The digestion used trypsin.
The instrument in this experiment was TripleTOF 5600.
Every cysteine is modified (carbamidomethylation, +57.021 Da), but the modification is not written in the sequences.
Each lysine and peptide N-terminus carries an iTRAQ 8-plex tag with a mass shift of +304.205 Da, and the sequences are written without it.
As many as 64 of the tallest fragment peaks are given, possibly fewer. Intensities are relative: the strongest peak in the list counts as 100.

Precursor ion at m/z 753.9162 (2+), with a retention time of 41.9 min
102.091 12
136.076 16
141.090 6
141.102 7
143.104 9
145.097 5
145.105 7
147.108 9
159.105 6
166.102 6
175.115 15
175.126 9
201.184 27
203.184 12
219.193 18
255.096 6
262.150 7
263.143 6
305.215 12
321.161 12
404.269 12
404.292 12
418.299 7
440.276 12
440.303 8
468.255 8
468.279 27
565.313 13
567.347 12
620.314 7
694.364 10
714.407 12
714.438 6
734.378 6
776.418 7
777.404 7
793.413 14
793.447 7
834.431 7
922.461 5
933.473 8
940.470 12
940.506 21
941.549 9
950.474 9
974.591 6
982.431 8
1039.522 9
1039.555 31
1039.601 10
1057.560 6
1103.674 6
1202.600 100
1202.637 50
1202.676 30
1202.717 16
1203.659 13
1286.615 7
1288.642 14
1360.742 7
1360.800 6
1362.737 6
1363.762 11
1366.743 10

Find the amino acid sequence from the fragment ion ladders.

Converting the precursor at m/z 753.9162 (2+) to neutral mass gives 1505.818 Da.

The y series is read from the C-terminus and starts from water plus a proton (19.018):
y1 175.115: +156.097 = R
y ion 565.313: +390.198 = unidentified residues
y ion 694.364: +129.051 = E
y ion 793.413: +99.049 = V
y ion 1039.555: +246.142 = a gap consistent with F + V
From the last y ion to the whole peptide (MH+): 467.27 = Y with the terminal +304.21

b ladder from the N-terminus, baseline proton = 1.007:
b1 468.279: +467.272 = Y with the terminal +304.21
b2 567.347: +99.068 = V
b3 714.407: +147.060 = F

So far the sequence reads YVFVE<390.198>R, with masses in place of the unread parts.

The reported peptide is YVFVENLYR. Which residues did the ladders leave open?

- NLY: calculated 390.190, observed 390.198
Peptide mass: 1505.819 Da (calculated).

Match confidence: 0.99
Assignments: 1039.555 -> y8, 468.279 -> b1, 940.506 -> y7, 136.076 -> imm. Y, 175.115 -> y1, 793.413 -> y6, 565.313 -> y4, 567.347 -> b2, 440.276 -> a1, 714.407 -> b3, 305.215 -> whole tag, 321.161 -> y2-NH3, 694.364 -> y5, 922.461 -> y7-H2O